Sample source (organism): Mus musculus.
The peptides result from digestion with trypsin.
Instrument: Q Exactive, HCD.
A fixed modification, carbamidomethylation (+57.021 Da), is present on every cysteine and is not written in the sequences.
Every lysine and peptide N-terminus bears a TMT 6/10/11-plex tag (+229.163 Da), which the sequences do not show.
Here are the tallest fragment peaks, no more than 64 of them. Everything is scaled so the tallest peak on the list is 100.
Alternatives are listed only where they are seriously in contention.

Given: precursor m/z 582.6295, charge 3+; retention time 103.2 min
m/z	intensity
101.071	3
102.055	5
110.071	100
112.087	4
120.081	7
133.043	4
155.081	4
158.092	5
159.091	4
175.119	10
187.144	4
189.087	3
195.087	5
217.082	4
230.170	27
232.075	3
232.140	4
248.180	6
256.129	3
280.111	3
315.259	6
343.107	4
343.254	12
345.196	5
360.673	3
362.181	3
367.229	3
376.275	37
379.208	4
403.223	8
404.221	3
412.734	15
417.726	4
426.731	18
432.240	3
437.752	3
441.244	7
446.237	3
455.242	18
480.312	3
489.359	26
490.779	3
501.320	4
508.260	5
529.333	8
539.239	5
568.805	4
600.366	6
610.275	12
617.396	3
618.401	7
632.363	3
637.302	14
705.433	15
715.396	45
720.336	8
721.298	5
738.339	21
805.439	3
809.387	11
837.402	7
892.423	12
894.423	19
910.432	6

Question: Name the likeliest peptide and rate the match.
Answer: LWADHGVQACFGR 0.99

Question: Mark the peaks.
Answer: 101.071 Q immonium, 110.071 H immonium, 112.087 R-NH3 immonium, 120.081 F immonium, 133.043 C(cam) immonium, 158.092 y1-NH3, 159.091 W immonium, 175.119 y1, 195.087 int HG, 230.170 cleaved tag, 232.075 int AC, 232.140 y2, 315.259 a1, 343.254 b1, 362.181 y3-NH3, 379.208 y3, 417.726 b5-H2O^2, 426.731 b5^2, 446.237 b6-H2O^2, 455.242 b6^2, 529.333 b2, 539.239 y4, 568.805 b8^2, 600.366 b3, 610.275 y5, 715.396 b4, 738.339 y6, 837.402 y7, 894.423 y8

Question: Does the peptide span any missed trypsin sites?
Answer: No.

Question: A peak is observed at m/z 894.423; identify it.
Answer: The m/z 894.423 peak is y8, meaning the last 8 residues (GVQACFGR), charge 1+.

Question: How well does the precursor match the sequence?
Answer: That is an error of -0.2 ppm, since the calculated m/z is 582.6296.